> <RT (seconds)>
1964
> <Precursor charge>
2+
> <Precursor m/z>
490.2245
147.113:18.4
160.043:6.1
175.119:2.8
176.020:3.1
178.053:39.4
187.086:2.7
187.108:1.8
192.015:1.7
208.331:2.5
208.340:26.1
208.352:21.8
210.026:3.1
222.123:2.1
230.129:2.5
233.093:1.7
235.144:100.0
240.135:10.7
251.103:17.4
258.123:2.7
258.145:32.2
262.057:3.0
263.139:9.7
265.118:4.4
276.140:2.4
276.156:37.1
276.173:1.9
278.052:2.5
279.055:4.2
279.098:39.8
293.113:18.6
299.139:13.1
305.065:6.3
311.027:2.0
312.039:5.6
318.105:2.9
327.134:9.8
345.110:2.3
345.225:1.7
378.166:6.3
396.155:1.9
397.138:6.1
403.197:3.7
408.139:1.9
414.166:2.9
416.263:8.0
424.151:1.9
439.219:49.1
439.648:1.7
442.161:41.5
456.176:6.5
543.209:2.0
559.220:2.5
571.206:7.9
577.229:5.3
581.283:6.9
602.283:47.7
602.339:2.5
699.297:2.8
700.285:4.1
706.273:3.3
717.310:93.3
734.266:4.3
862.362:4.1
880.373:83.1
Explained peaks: 147.113 [y1] | 276.156 [y2] | 439.219 [y3] | 602.283 [y4] | 717.310 [y5] | 880.373 [y6] | 263.139 [b2] | 378.166 [b3] | 258.145 [y2-H2O] | 699.297 [y5-H2O] | 700.285 [y5-NH3] | 862.362 [y6-H2O] | 235.144 [a2] | 251.103 [int YD-CO] | 265.118 [int YE-CO] | 279.098 [int YD] | 293.113 [int YE] | 299.139 [int YY-CO] | 327.134 [int YY] | 442.161 [int YDY] | 456.176 [int YYE] | 571.206 [int DYYE]
Proposed sequence: VYDYYEK - firm
Elemental formula: C47H62N8O15
Bonds covered: 6 of 6
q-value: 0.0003
Protein match: Alpha-2-macroglobulin-P (A2m, Q6GQT1)
Residues: 1449-1455
Species: Mus musculus

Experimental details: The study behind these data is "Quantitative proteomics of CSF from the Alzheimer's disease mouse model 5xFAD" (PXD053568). Source species: Mus musculus. Recorded for this sample: material: cerebrospinal fluid. Enzyme used for proteolysis: trypsin. Peptides were fragmented with HCD and the spectra were recorded on Q Exactive HF.